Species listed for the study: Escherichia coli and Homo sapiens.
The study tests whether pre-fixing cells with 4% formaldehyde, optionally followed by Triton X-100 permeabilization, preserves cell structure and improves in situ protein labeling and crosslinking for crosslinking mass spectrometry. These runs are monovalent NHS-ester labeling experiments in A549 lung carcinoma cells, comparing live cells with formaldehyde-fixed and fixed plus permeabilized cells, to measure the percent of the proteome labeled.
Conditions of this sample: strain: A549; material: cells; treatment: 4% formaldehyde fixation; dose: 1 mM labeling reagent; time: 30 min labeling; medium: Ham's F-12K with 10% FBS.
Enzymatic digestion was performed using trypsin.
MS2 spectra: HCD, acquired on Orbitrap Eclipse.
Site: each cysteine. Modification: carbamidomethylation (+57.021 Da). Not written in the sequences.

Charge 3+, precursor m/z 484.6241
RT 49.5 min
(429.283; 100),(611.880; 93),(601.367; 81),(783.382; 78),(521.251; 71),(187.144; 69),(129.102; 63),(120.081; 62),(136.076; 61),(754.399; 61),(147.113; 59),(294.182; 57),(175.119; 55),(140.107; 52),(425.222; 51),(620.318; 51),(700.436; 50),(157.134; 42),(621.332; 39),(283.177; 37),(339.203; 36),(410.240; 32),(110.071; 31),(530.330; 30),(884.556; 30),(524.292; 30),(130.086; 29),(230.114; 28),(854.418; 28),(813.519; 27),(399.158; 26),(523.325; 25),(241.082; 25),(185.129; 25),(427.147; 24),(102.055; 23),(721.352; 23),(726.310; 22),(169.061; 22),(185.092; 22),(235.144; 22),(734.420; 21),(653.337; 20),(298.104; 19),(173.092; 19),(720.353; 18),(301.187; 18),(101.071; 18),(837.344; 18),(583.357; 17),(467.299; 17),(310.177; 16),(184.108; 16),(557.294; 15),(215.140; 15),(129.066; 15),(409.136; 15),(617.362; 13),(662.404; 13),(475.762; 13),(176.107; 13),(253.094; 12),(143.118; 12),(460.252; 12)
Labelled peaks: 147.113 y1; 429.283 y4; 530.330 y5; 601.367 y6; 301.187 y6++; 700.436 y7; 813.519 y8; 884.556 y9; 611.880 y12++; 662.404 y13++; 129.066 b2; 230.114 b3; 129.102 y1-H2O; 130.086 y1-NH3; 583.357 y6-H2O; 621.332 b7-H2O; 734.420 b8-H2O; 101.071 a2; 283.177 int. PGK; 339.203 int. PGK[Propionyl]; 410.240 int. PGK[Propionyl]A; 523.325 int. PGK[Propionyl]AL
Peptide: GATPGK[Propionyl]ALVATPGKK
Certainty: moderate